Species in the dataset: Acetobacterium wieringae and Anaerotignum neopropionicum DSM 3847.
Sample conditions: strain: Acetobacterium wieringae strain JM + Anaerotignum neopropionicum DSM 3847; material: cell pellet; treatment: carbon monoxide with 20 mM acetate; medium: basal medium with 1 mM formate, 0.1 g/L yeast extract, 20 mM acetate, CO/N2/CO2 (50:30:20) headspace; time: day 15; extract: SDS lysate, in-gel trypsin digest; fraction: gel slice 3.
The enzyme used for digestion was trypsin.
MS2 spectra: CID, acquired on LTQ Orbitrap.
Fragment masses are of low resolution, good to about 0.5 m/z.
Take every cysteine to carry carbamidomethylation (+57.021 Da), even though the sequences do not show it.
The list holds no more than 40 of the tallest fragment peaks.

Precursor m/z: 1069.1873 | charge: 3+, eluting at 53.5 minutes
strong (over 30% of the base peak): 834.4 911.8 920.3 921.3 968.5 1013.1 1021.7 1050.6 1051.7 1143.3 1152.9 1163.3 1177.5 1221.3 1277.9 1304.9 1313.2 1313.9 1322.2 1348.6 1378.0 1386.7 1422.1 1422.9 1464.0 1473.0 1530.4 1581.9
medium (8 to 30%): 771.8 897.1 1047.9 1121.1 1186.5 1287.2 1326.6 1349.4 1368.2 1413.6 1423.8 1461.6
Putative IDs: {"DNIQHADGFLTNSETTLGQIESSLAEATDK": "90%"}
Modifications: none
Chemical formula: C134H213N37O54
Intensity explained: 46%
Fragment assignments: 771.8: b14(2+), 834.4: y8, 897.1: y17(2+), 1047.9: y20(2+), 1050.6: y10, 1143.3: b21(2+), 1163.3: y11, 1186.5: b22(2+), 1322.2: b25(2+), 1326.6: b12, 1348.6: y13, 1349.4: y13 iso1, 1368.2: y26(2+), 1386.7: b26(2+), 1413.6: b13, 1422.1: b27(2+), 1461.6: y14, 1473.0: b28(2+), 1530.4: b29(2+)